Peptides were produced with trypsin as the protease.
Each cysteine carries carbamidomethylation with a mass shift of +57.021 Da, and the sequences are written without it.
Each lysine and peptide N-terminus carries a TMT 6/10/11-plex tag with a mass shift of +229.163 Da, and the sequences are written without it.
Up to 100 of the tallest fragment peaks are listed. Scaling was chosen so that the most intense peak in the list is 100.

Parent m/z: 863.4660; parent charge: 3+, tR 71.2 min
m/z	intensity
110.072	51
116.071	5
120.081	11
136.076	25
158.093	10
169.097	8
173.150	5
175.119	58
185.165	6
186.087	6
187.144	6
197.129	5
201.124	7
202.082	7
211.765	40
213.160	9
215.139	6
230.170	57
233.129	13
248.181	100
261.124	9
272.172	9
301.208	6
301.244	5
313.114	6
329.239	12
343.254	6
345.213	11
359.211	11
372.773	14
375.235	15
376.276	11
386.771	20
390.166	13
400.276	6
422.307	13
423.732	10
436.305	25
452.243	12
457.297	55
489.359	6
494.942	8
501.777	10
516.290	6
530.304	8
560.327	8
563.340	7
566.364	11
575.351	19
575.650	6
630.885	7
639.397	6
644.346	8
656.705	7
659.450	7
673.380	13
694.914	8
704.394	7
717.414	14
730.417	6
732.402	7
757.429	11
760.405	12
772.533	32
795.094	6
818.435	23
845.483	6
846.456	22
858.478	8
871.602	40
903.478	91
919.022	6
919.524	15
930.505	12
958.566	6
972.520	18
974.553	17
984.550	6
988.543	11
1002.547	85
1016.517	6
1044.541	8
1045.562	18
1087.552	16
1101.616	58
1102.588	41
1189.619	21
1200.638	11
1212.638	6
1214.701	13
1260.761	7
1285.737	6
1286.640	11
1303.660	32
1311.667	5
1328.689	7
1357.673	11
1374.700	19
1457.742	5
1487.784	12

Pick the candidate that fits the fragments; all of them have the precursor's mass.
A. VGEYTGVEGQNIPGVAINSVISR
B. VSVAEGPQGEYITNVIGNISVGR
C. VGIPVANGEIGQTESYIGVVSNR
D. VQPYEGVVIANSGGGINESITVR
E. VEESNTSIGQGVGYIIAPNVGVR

D, i.e. VQPYEGVVIANSGGGINESITVR.

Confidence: confident, 99%
Labelled peaks: 136.076 is imm Y, 158.093 is y1-NH3, 175.119 is y1, 185.165 is int VI-CO, 186.087 is int AN, 187.144 is int IT-CO, 197.129 is int IT-H2O, 201.124 is int SI, 202.082 is int NS, 213.160 is int VI, 215.139 is int IT, 230.170 is whole tag, 233.129 is int PY-CO, 261.124 is int PY, 301.244 is a1, 329.239 is b1, 375.235 is y3, 390.166 is int PYE, 457.297 is b2, 575.351 is y5, 704.394 is y6, 717.414 is b4, 818.435 is y7, 846.456 is b5, 903.478 is b6, 974.553 is a7, 988.543 is y9, 1002.547 is b7, 1045.562 is y10, 1101.616 is b8, 1102.588 is y11, 1189.619 is y12, 1214.701 is b9, 1285.737 is b10, 1286.640 is y13-NH3, 1303.660 is y13, 1357.673 is y14-NH3, 1374.700 is y14, 1487.784 is y15